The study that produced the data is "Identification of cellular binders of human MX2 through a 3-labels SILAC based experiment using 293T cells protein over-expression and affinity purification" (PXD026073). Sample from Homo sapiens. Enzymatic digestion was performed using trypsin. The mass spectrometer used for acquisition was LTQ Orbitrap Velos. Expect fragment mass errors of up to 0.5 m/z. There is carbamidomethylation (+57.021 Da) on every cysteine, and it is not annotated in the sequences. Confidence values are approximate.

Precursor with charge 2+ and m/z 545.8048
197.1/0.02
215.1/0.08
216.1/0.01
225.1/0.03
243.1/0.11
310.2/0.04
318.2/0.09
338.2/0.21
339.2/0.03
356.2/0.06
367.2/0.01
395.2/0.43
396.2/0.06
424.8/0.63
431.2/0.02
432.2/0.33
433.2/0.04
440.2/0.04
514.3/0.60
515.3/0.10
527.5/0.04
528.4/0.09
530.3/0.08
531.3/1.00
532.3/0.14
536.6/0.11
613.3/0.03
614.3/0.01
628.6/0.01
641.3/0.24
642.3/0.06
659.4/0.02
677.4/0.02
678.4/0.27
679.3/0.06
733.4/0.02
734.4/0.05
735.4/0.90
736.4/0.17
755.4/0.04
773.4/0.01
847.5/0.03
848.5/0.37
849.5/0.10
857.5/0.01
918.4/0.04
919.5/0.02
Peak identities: y2 = 318.2, y3 = 432.2, y4 = 531.3, y5 = 678.4, y6 = 735.4, y7 = 848.5, y7++ = 424.8, b2 = 243.1, b3 = 356.2, b6 = 659.4, b7 = 773.4, y4-NH3 = 514.3, b2-H2O = 225.1, b3-H2O = 338.2, b4-H2O = 395.2, b6-H2O = 641.3, b7-H2O = 755.4, b8-H2O = 918.4, a2 = 215.1, p-H2O++ = 536.6, y3 M+1 = 433.2, y4-NH3 M+1 = 515.3, y4 M+1 = 532.3, y5 M+1 = 679.3, y6 M+1 = 736.4, y7 M+1 = 849.5
Proposed peptide: ELLGFVNYK(+8)
Chance of being right: 99%
Modifications: a heavy SILAC label on K9
Bond coverage: 6 of 8
Protein match: Interferon-induced GTP-binding protein Mx2 (MX2, P20592)
Species: Homo sapiens
Order taken from the database: E1-L2, Y8-K9